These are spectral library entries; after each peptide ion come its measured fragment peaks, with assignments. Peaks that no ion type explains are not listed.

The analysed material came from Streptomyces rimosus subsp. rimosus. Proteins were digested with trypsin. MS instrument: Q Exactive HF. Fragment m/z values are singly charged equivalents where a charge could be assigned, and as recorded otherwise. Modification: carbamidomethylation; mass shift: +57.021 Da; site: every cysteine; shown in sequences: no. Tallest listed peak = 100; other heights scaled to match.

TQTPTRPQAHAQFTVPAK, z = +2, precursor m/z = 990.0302
    147.113 (3) (y1)
    218.150 (2) (y2)
    230.113 (2) (b2)
    315.203 (21) (y3)
    414.272 (2) (y4)
    559.788 (1) (b10++)
    595.307 (1) (b11++)
    981.508 (3) (b9)
    1118.576 (2) (b10)
    1189.615 (1) (b11)
    1317.668 (11) (b12)
    1436.745 (3) (a13)
    1464.734 (8) (b13)
    1547.776 (25) (b14-H2O)
    1565.779 (8) (b14)
    1636.865 (9) (a15)
    1646.842 (9) (b15-H2O)
    1664.849 (21) (b15)
    1979.035 (100) (precursor)
Confidence: 99%

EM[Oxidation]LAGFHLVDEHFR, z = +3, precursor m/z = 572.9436
    120.081 (24) (imm. F)
    157.108 (8) (y1-H2O)
    158.093 (15) (y1-NH3)
    175.119 (100) (y1)
    213.087 (35) (b2-CH4SO)
    259.075 (26) (b2-H2O)
    459.250 (13) (y3)
    526.767 (15) (y8++)
    588.289 (17) (y4)
    628.816 (8) (y10++)
    703.314 (15) (y5)
    720.879 (11) (y12++)
    802.387 (31) (y6)
    915.470 (45) (y7)
    1327.654 (22) (y11)
Confidence: 99%

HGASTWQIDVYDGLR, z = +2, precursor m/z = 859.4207
    136.076 (29) (imm. Y)
    158.091 (15) (y1-NH3)
    159.091 (13) (imm. W)
    167.092 (12) (a2)
    175.119 (100) (y1)
    195.089 (60) (b2)
    248.115 (21) (b3-H2O)
    266.122 (19) (b3)
    335.145 (13) (b4-H2O)
    345.225 (79) (y3)
    454.212 (10) (b5)
    621.283 (7) (b11-NH3++)
    623.306 (10) (y5)
    722.388 (33) (y6)
    768.346 (10) (b7)
    837.424 (22) (y7)
    933.476 (23) (y8-NH3)
    950.494 (30) (y8)
    996.463 (9) (b9)
    1078.549 (36) (y9)
    1264.633 (35) (y10)
    1347.658 (12) (y11-H2O)
    1365.669 (10) (y11)
    1452.706 (31) (y12)
    1523.745 (20) (y13)
    1580.779 (30) (y14)
Confidence: 99%

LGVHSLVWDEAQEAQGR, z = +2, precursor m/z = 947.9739
    171.113 (2) (b2)
    175.119 (6) (y1)
    207.088 (2) (int HS-H2O)
    209.140 (2) (int VH-CO)
    225.099 (10) (int HS)
    232.141 (5) (y2)
    237.135 (3) (int VH)
    294.157 (2) (int GVH)
    338.183 (5) (int HSL)
    360.200 (3) (y3)
    379.246 (18) (a4)
    381.188 (2) (int GVHS)
    407.242 (24) (b4)
    431.237 (13) (y4)
    437.252 (8) (int VHSL)
    466.279 (6) (a5)
    476.263 (12) (b5-H2O)
    494.274 (23) (b5)
    560.280 (6) (y5)
    579.363 (10) (a6)
    589.347 (19) (b6-H2O)
    607.358 (23) (b6)
    671.313 (1) (y6-NH3)
    678.432 (7) (a7)
    688.415 (4) (b7-H2O)
    706.427 (24) (b7)
    759.378 (14) (y7)
    870.405 (3) (y8-H2O)
    888.419 (30) (y8)
    892.510 (5) (b8)
    986.423 (2) (y9-NH3)
    1003.446 (31) (y9)
    1007.533 (6) (b9)
    1136.578 (3) (b10)
    1172.505 (3) (y10-NH3)
    1189.527 (100) (y10)
    1207.605 (1) (b11)
    1288.596 (65) (y11)
    1335.670 (2) (b12)
    1401.679 (38) (y12)
    1464.729 (1) (b13)
    1470.700 (5) (y13-H2O)
    1488.711 (70) (y13)
    1535.756 (1) (b14)
    1607.758 (16) (y14-H2O)
    1625.770 (34) (y14)
    1706.829 (2) (y15-H2O)
    1724.839 (2) (y15)
    1894.945 (69) (precursor)
Confidence: 99%

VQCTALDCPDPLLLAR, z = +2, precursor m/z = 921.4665
    133.043 (3) (imm. C(cam))
    173.092 (2) (int TA)
    175.119 (9) (y1)
    185.129 (1) (int AL)
    200.139 (2) (a2)
    211.108 (7) (b2-NH3)
    228.135 (27) (b2)
    234.091 (3) (int CT-CO)
    244.075 (3) (int CT-H2O)
    246.157 (9) (y2)
    262.086 (6) (int CT)
    289.097 (6) (int QC)
    315.112 (10) (int CTA-H2O)
    333.123 (13) (int CTA)
    359.240 (11) (y3)
    371.137 (1) (b3-NH3)
    373.117 (3) (int DCP)
    388.165 (11) (b3)
    446.208 (3) (int CTAL)
    461.180 (3) (int QCTA)
    472.326 (6) (y4)
    489.212 (1) (b4)
    542.240 (3) (b5-H2O)
    543.228 (2) (b5-NH3)
    560.251 (4) (b5)
    655.318 (1) (b6-H2O)
    665.433 (1) (y6-NH3)
    682.462 (100) (y6)
    788.363 (1) (b7)
    797.491 (3) (y7)
    894.542 (41) (y8)
    1037.540 (3) (y9-NH3)
    1054.573 (48) (y9)
    1169.600 (50) (y10)
    1282.686 (39) (y11)
    1353.723 (28) (y12)
    1454.770 (19) (y13)
    1597.775 (3) (y14-NH3)
    1614.800 (27) (y14)
    1724.844 (3) (y15-H2O)
Confidence: 99%

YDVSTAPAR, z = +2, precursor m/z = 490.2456
    70.066 (47) (imm. P)
    72.082 (100) (imm. V)
    74.061 (10) (imm. T)
    88.040 (5) (imm. D)
    112.088 (12) (imm. R-NH3)
    136.076 (62) (imm. Y)
    158.093 (12) (y1-NH3)
    175.120 (71) (y1)
    246.156 (7) (y2)
    251.103 (13) (a2)
    279.099 (35) (b2)
    343.210 (12) (y3)
    414.245 (9) (y4)
    481.241 (3) (precursor-H2O++)
    515.292 (11) (y5)
    602.327 (49) (y6)
    701.398 (26) (y7)
    816.419 (11) (y8)
Confidence: 99%